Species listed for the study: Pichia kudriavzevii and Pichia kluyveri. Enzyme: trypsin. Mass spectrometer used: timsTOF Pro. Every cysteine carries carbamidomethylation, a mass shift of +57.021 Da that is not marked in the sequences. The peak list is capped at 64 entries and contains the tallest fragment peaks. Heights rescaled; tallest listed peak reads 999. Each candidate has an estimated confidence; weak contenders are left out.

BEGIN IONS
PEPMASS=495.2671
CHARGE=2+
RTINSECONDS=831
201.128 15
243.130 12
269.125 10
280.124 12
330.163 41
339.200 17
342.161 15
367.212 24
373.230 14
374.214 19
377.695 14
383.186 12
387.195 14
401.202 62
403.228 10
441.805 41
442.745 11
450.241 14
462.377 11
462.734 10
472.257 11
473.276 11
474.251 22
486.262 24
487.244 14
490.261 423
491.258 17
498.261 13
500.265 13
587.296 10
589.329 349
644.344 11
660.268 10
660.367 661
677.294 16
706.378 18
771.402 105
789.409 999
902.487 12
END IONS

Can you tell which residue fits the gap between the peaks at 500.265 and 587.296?
Between the peaks lies a gap of 87.031, matching serine (S), for which the residue mass is 87.032.

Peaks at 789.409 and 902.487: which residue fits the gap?
Subtraction gives 113.078, which matches the residue mass of leucine or isoleucine (L/I) (113.084).

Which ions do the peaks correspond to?
403.228 -> y3 +VER, 490.261 -> y4 +S, 589.329 -> y5 +V, 660.367 -> y6 +A, 789.409 -> y7 +E, 902.487 -> y8 +L, 330.163 -> b3 +SLE, 401.202 -> b4 +A, 500.265 -> b5 +V, 587.296 -> b6 +S, 472.257 -> y4-H2O, 771.402 -> y7-H2O, 442.745 -> y8-H2O²⁺, 383.186 -> b4-H2O, 486.262 -> p-H2O²⁺

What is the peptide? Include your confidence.
SLEAVSVER
Estimated probability: 99%

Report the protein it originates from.
Lipid-binding protein (DAPK24_030710, A0AAV5R7B5, Pichia kluyveri), residues 71 to 79.